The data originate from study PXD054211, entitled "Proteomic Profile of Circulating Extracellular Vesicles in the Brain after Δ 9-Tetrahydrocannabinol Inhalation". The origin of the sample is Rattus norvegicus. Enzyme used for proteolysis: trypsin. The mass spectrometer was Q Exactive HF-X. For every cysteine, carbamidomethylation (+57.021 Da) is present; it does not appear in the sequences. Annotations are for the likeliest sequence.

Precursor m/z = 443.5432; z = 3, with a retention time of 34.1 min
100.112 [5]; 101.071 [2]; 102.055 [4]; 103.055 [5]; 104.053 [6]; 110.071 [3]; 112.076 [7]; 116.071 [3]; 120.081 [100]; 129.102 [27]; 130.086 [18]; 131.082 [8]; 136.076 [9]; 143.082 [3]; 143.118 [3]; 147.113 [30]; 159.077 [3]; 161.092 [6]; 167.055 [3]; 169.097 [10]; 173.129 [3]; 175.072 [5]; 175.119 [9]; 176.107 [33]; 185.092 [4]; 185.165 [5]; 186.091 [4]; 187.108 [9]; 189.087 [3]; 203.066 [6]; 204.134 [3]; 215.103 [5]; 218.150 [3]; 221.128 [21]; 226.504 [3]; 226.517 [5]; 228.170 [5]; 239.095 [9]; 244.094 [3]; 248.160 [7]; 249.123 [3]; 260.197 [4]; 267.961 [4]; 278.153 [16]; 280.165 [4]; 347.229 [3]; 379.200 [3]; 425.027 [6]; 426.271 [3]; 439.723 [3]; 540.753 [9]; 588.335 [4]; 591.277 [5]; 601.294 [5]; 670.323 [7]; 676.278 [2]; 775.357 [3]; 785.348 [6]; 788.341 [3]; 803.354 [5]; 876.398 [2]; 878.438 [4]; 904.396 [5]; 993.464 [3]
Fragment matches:
* 147.113 = y1
* 278.153 = y2
* 878.438 = y7
* 439.723 = y7(2+)
* 993.464 = y8
* 540.753 = y9(2+)
* 591.277 = y10(2+)
* 249.123 = b2
* 129.102 = y1-H2O
* 130.086 = y1-NH3
* 221.128 = a2
* 161.092 = int TS-CO
* 175.072 = int SD-CO
* 189.087 = int TS
* 203.066 = int SD
* 102.055 = imm E
* 104.053 = imm M
* 120.081 = imm F
Peptide candidates:
- FTSDTDRVEMK, 99%
PTMs: none; Molecular formula: C55H89N15O21S; Theoretical neutral mass: 1327.6078 Da; Share of listed intensity explained: 52%; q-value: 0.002; Source protein: Ankyrin 1 (Ank1, A0A8I5ZJ94); Residues: 1437-1447; Species: Rattus norvegicus; Precursor neutral mass: 1327.608 Da; Specificity: one end was not made by the enzyme; Residues the ladder does not order: T5-E9